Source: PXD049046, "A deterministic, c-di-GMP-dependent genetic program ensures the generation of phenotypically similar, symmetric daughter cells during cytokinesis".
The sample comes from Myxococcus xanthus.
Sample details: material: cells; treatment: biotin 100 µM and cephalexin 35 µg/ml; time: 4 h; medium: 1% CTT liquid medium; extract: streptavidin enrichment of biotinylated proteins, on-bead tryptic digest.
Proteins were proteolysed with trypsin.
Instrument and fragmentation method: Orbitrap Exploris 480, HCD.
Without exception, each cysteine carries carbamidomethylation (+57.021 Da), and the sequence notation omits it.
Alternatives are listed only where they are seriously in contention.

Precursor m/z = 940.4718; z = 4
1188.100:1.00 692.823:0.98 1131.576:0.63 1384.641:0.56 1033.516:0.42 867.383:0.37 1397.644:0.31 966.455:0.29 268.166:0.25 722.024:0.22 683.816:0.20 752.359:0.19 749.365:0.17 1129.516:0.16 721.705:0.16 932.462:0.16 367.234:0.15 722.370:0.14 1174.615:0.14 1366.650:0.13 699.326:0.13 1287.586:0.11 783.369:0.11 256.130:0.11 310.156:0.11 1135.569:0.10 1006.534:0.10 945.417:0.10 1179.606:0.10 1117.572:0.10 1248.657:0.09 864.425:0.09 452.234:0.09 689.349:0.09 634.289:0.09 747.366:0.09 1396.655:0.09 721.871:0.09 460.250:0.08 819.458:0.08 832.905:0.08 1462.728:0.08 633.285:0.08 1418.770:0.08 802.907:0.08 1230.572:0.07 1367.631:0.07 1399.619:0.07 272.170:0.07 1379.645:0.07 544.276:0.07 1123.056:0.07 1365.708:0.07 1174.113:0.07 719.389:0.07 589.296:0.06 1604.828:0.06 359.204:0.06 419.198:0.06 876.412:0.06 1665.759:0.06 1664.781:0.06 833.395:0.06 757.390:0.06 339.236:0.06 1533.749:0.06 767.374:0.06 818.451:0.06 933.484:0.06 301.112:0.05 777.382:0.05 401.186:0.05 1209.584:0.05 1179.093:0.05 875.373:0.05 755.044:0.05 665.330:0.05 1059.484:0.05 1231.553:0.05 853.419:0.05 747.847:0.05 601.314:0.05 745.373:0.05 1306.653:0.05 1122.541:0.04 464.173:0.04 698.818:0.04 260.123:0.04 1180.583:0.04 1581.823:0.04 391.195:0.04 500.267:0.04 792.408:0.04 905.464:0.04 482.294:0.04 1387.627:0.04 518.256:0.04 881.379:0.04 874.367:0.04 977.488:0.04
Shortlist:
1) KKQDTTGQAEIELAAGHTGEPVLPGTYVDYETSPR (secure, 99%)
Precursor error: +3.9 ppm; Intensity explained: 61%; Bonds covered: 18 of 34; Observed mass: 3757.858 Da; Residues whose order the peaks leave open: K1-E10, I11-E12, A15-E20, P34-R35
Identified fragments: 272.170 y2; 359.204 y3; 460.250 y4; 589.296 y5; 752.359 y6; 867.383 y7; 966.455 y8; 1129.516 y9; 1230.572 y10; 1287.586 y11; 1384.641 y12; 692.823 y12²⁺; 749.365 y13²⁺; 544.276 b10²⁺; 665.330 b12²⁺; 721.871 b13²⁺; 757.390 b14²⁺; 1033.516 b20²⁺; 689.349 b20³⁺; 721.705 b21³⁺; 1131.576 b22²⁺; 1188.100 b23²⁺; 792.408 b23³⁺; 1366.650 y12-H2O; 1367.631 y12-NH3; 683.816 y12-H2O²⁺; 1123.056 b22-NH3²⁺; 1179.093 b23-H2O²⁺; 1179.606 b23-NH3²⁺; 1306.653 b26-H2O²⁺; 256.130 PGT internal; 260.123 TTG internal; 268.166 LPG internal; 367.234 VLPG internal; 633.285 PGTYVD internal; 722.370 b13²⁺ M+1
Likely co-fragmented peptide: DGQYGLIEPHAPAIAATGT (2+), giving 301.112 b3; 747.366 b7; 876.412 b8; 1006.534 y11; 1135.569 y12; 1248.657 y13; 1418.770 y15; 1462.728 b14; 1581.823 y16